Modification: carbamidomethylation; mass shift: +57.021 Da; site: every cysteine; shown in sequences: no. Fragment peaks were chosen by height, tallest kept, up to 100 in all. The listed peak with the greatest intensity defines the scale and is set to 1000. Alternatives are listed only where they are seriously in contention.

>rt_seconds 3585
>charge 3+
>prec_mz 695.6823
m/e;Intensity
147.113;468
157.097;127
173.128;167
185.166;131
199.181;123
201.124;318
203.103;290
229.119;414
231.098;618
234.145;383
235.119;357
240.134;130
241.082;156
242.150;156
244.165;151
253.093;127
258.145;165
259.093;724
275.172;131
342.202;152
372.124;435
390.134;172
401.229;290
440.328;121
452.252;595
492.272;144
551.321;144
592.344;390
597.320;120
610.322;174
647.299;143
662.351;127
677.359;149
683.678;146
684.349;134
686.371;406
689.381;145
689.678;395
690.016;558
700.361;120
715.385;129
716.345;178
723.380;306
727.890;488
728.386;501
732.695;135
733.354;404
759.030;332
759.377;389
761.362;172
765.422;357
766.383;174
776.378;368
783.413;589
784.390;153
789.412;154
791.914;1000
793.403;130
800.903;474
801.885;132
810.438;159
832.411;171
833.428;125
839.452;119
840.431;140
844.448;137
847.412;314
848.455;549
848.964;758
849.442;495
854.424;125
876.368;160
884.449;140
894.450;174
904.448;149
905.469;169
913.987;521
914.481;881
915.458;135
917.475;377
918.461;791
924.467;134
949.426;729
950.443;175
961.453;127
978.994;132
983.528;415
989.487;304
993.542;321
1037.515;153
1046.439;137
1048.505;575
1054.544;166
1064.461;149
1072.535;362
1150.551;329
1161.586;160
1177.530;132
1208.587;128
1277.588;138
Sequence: EEMLQMIRHGATHVFASK 99%
Formula: C90H145N27O26S2 | Precursor mass error: -2.1 ppm | Bond coverage: 10 of 17 | Organism: Homo sapiens | Observed mass: 2084.025 Da
Assignments: 147.113: y1, 231.098: a2, 234.145: y2, 241.082: b2-H2O, 259.093: b2, 372.124: b3-H2O, 390.134: b3, 452.252: y4, 551.321: y5, 597.320: y11-NH3 2+, 689.678: precursor-H2O 3+, 690.016: precursor-NH3 3+, 727.890: y13 2+, 728.386: y13 2+ iso1, 783.413: y14-NH3 2+, 791.914: y14 2+, 839.452: y15-H2O 2+, 848.455: y15 2+, 848.964: y15 2+ iso1, 905.469: y16-NH3 2+, 913.987: y16 2+, 914.481: y16 2+ iso1, 917.475: y9, 961.453: b17-NH3 2+, 1037.515: y10-NH3, 1054.544: y10, 1150.551: b9-H2O

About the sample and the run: The analysed material came from Homo sapiens. Conditions of this sample: strain: U2OS; treatment: untreated; time: 0 h; extract: His10-SUMO-2 conjugate purification (denaturing). The digest was prepared with trypsin. Tandem mass spectra were obtained by HCD.